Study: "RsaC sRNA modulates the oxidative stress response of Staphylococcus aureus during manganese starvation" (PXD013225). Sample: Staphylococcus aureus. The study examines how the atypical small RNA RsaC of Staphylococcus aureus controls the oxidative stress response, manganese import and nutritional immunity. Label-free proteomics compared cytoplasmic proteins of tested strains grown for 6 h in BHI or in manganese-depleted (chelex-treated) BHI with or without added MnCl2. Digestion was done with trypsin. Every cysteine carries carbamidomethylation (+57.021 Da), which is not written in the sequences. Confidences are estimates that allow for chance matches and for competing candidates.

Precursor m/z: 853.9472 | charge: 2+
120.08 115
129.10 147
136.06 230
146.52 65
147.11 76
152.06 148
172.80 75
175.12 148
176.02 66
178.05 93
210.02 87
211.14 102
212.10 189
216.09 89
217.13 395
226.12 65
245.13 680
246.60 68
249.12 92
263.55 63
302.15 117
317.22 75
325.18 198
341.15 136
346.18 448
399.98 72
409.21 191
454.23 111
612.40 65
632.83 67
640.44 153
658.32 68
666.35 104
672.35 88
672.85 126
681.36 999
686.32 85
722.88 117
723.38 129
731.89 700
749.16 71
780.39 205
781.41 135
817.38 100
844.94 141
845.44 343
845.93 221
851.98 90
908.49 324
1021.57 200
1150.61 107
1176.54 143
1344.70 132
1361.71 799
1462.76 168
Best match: PFTPNEIKNKEFSR - 99%
Modifications: none
Elemental formula: C77H119N21O23
Calculated mass: 1705.8788 Da
Mass error: +0.6 ppm
Bond coverage: 11 of 13
Measured neutral mass: 1705.880 Da
Stretches of unproven order: P1-F2, K10-E11
Peaks accounted for:
m/z 120.08: immonium F
m/z 175.12: y_1
m/z 212.10: int. PN
m/z 217.13: a_2
m/z 245.13: b_2
m/z 249.12: int. FT
m/z 341.15: int. PNE
m/z 346.18: b_3
m/z 409.21: y_3
m/z 454.23: int. PNEI
m/z 632.83: y_10++
m/z 666.35: y_5
m/z 672.35: y_11-H2O++
m/z 672.85: y_11-NH3++
m/z 681.36: y_11++
m/z 686.32: b_6
m/z 722.88: y_12-H2O++
m/z 723.38: b_12++
m/z 731.89: y_12++
m/z 780.39: y_6
m/z 844.94: p-H2O++
m/z 845.44: p-NH3++
m/z 908.49: y_7
m/z 1021.57: y_8
m/z 1150.61: y_9
m/z 1344.70: y_11-NH3
m/z 1361.71: y_11
m/z 1462.76: y_12